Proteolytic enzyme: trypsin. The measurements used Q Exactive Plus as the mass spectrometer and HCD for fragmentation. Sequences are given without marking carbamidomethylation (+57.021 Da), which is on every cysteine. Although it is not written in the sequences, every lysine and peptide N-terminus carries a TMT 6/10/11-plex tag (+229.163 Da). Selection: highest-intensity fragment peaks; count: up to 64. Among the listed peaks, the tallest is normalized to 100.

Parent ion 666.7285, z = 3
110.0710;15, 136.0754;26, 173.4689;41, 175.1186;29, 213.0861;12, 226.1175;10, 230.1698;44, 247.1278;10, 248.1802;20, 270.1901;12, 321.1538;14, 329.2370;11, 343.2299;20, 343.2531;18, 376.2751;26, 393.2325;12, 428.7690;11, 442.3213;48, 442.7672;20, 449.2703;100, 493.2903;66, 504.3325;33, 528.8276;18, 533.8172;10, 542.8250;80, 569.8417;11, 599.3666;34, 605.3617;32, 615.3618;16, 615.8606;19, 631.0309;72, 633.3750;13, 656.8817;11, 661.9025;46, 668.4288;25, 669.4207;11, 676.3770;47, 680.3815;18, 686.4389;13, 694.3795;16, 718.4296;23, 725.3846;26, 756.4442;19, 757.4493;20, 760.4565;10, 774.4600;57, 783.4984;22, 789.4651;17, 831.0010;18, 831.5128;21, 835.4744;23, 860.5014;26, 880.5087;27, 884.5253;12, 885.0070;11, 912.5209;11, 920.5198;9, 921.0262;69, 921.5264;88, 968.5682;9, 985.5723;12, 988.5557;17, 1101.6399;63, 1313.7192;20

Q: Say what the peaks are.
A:
* 175.1186 = y1 +R
* 676.3770 = y5
* 789.4651 = y6 +L
* 860.5014 = y7 +A
* 988.5557 = y8 +Q
* 1101.6399 = y9 +I
* 1313.7192 = y11 +PD
* 835.4744 = y14 2+ +LSR
* 329.2370 = b1 +V
* 442.3213 = b2 +L
* 343.2299 = b4 2+ +SR
* 449.2703 = b6 2+ +PD
* 569.8417 = b8 2+ +IQ
* 605.3617 = b9 2+ +A
* 661.9025 = b10 2+ +L
* 774.4600 = b12 2+ +PQ
* 831.0010 = b13 2+ +I
* 321.1538 = y2-NH3
* 668.4288 = b4-NH3
* 880.5087 = b6-NH3
* 213.0861 = internal-PD
* 226.1175 = internal-PQ
* 136.0754 = immonium Y
* 230.1698 = intact tag

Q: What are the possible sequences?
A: VLSRPDIQALPQIYR [firm]

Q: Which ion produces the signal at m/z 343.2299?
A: The peak at m/z 343.2299 is b4 2+: the first 4 residues (VLSR), charge 2+.